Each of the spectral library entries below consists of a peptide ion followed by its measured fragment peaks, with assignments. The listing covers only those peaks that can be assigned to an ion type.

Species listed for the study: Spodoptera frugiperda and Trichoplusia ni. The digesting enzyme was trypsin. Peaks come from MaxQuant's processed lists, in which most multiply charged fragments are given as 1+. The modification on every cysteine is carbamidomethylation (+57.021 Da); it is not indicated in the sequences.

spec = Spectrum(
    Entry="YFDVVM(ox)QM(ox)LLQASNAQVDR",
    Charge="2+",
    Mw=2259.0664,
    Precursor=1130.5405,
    mass_to_charge=[426.165, 988.479, 860.420, 175.119, 1101.563, 789.384, 136.076, 1214.647, 283.144, 1297.684, 497.239, 120.081, 1425.741, 290.145, 311.138, 1572.776, 525.232, 276.101, 702.352, 389.215, 971.455, 588.310, 517.274, 362.171, 423.136, 1489.745, 314.171, 375.169, 1361.684, 247.110, 187.108, 536.218, 1671.852, 624.302, 263.103, 215.102, 707.338, 843.393, 461.236, 970.469, 273.118, 596.308, 199.144, 772.351, 1095.520, 346.179, 235.107, 899.389, 171.149, 771.339],
    ab=[100, 69, 66, 62, 55, 49, 41, 39, 35, 26, 25, 24, 24, 24, 22, 21, 21, 19, 19, 19, 18, 17, 16, 13, 13, 11, 11, 10, 10, 10, 9, 9, 8, 7, 7, 7, 7, 7, 7, 6, 6, 5, 5, 4, 4, 4, 4, 3, 3, 3],
    ann=["b(3)", "y(9)", "y(8)", "y(1)", "y(10)", "y(7)", "immonium Y", "y(11)", "a(2)", "y(12)-CH4SO", "a(4)", "immonium F", "y(13)-CH4SO", "y(2)", "b(2)", "y(14)-CH4SO", "b(4)", "int(M(ox)Q)", "y(6)", "y(3)", "y(9)-NH3", "y(5)", "y(4)", "int(FDV)", "int(M(ox)QM(ox))", "y(13)", "int(DVV)", "int(VM(ox)Q)", "y(12)", "int(VM(ox))", "int(DV-CO)", "int(M(ox)QM(ox)L)", "y(15)-CH4SO", "b(5)", "int(FD)", "int(DV)", "b(6)-CH4SO", "y(8)-NH3", "int(FDVV)", "y(9)-H2O", "y(2)-NH3", "a(5)", "int(VV)", "y(7)-NH3", "b(9)-CH4SO", "int(VVM(ox))", "int(FD-CO)", "b(7)", "int(VV-CO)", "b(6)"]
)
ID confidence: almost certain

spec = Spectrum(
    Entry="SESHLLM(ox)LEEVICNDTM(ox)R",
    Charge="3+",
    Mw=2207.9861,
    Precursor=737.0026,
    mass_to_charge=[748.302, 814.379, 812.302, 861.385, 1185.544, 175.119, 1056.505, 927.463, 667.341, 925.386, 652.271, 554.256, 110.072, 359.204, 588.271, 1121.550, 960.456, 992.508, 133.043, 423.204, 750.379, 441.168, 1089.501, 538.228, 1284.620, 390.170, 474.231, 158.092],
    ab=[100, 85, 69, 60, 51, 49, 47, 44, 37, 35, 32, 31, 28, 25, 25, 22, 22, 20, 18, 14, 13, 13, 12, 12, 11, 11, 9, 9],
    ann=["y(6)-CH4SO", "b(7)", "y(6)", "y(7)-CH4SO", "b(10)", "y(1)", "b(9)", "b(8)", "b(6)", "y(7)", "y(5)", "b(5)", "immonium H", "y(3)-CH4SO", "y(5)-CH4SO", "b(10)-CH4SO", "y(8)-CH4SO", "b(9)-CH4SO", "immonium C(cam)", "y(3)", "b(7)-CH4SO", "b(4)", "y(9)-CH4SO", "y(4)", "b(11)", "int(M(ox)LE)", "y(4)-CH4SO", "y(1)-NH3"]
)
ID confidence: almost certain

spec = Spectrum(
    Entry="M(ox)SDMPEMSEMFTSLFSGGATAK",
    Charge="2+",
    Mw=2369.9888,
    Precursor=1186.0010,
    mass_to_charge=[350.101, 235.075, 227.103, 591.311, 738.379, 1039.541, 504.277, 938.494, 358.142, 1317.655, 1533.729, 1891.850, 147.113, 171.076, 481.142, 851.466, 129.103, 332.092, 199.108, 319.198, 286.102, 1890.860, 202.082, 218.150, 120.081, 447.258, 1664.760, 217.064, 574.221, 707.243, 445.177, 1446.704, 207.080, 705.261, 130.087, 244.129, 453.148, 643.236, 235.109, 184.072],
    ab=[100, 57, 33, 26, 23, 21, 18, 18, 17, 15, 14, 14, 13, 12, 11, 11, 9, 9, 9, 9, 9, 8, 8, 8, 7, 6, 6, 5, 5, 5, 5, 5, 4, 4, 2, 2, 2, 2, 2, 2],
    ann=["b(3)", "b(2)", "int(PE)", "y(7)", "y(8)", "y(11)", "y(6)", "y(10)", "int(MPE)", "y(13)", "y(15)", "y(18) isotope", "y(1)", "b(2)-CH4SO", "b(4)", "y(9)", "y(1)-H2O", "b(3)-H2O", "int(PE-CO)", "y(3)", "b(3)-CH4SO", "y(18)", "int(SGG)", "y(2)", "immonium F", "y(5)", "y(16)", "b(2)-H2O", "int(PEMSE)", "b(6)", "int(PEMS)", "y(14)", "a(2)", "int(PEMSEM)", "y(1)-NH3", "int(ATA)", "a(4)", "b(6)-CH4SO", "int(FS)", "int(SGG-H2O)"]
)
ID confidence: almost certain

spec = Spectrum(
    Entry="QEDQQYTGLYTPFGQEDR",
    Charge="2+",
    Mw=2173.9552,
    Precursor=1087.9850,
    mass_to_charge=[848.389, 1383.653, 1282.604, 1112.499, 949.436, 1546.717, 175.119, 355.124, 612.226, 244.093, 373.135, 484.168, 356.106, 604.267, 240.098, 1225.584, 775.289, 501.195, 241.081, 290.146, 483.184, 831.363, 1674.777, 372.151, 611.242, 258.109, 419.188, 230.114, 257.124, 136.076, 751.336, 674.277, 547.247, 1365.641, 292.129, 629.249, 1045.461, 265.117, 1528.704, 1264.596, 1917.860, 774.307, 931.422, 158.093, 830.383, 1657.751, 876.342, 430.209, 559.253, 1095.480],
    ab=[100, 61, 58, 52, 45, 41, 40, 30, 26, 24, 22, 18, 16, 16, 15, 15, 15, 14, 14, 14, 12, 12, 11, 11, 9, 9, 9, 9, 7, 7, 6, 6, 5, 5, 5, 5, 4, 4, 4, 3, 3, 3, 3, 3, 3, 3, 3, 2, 2, 2],
    ann=["y(7)", "y(12)", "y(11)", "y(9)", "y(8)", "y(13)", "y(1)", "b(3)-H2O", "b(5)-NH3", "int(DQ)", "b(3)", "b(4)-NH3", "b(3)-NH3", "y(5)", "b(2)-H2O", "y(10)", "b(6)-NH3", "b(4)", "b(2)-NH3", "y(2)", "b(4)-H2O", "y(7)-NH3", "y(14)", "int(DQQ)", "b(5)-H2O", "b(2)", "y(3)", "a(2)", "int(QQ)", "immonium Y", "y(6)", "int(PFGQED)", "y(4)", "y(12)-H2O", "int(QY)", "b(5)", "b(9)-H2O", "int(YT)", "y(13)-H2O", "y(11)-H2O", "y(16)", "b(6)-H2O", "y(8)-H2O", "y(1)-NH3", "y(7)-H2O", "y(14)-NH3", "b(7)-NH3", "int(PFGQ)", "int(PFGQE)", "y(9)-NH3"]
)
ID confidence: almost certain

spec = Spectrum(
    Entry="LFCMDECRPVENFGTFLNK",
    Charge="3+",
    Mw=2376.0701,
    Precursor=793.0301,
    mass_to_charge=[120.081, 233.165, 261.157, 133.043, 129.103, 2116.924, 1956.892, 1825.853, 147.113, 374.240, 405.214, 421.191, 244.130, 130.087, 1581.794, 521.310, 679.380, 407.105, 1710.834, 2099.897, 1808.835, 1939.870, 622.363, 940.485, 826.449, 357.213, 1265.659],
    ab=[100, 63, 47, 29, 24, 17, 14, 12, 11, 11, 10, 10, 9, 7, 6, 6, 6, 5, 5, 5, 4, 3, 3, 3, 2, 2, 2],
    ann=["immonium F", "a(2)", "b(2)", "immonium C(cam)", "y(1)-H2O", "b(17)", "y(16)", "y(15)", "y(1)", "y(3)", "y(7)-NH3++", "b(3)", "y(2)-NH3", "y(1)-NH3", "y(13)", "y(4)", "y(6)", "int(CMD)", "y(14)", "b(17)-NH3", "y(15)-NH3", "y(16)-NH3", "y(5)", "y(8)", "y(7)", "y(3)-NH3", "y(11)"]
)
ID confidence: almost certain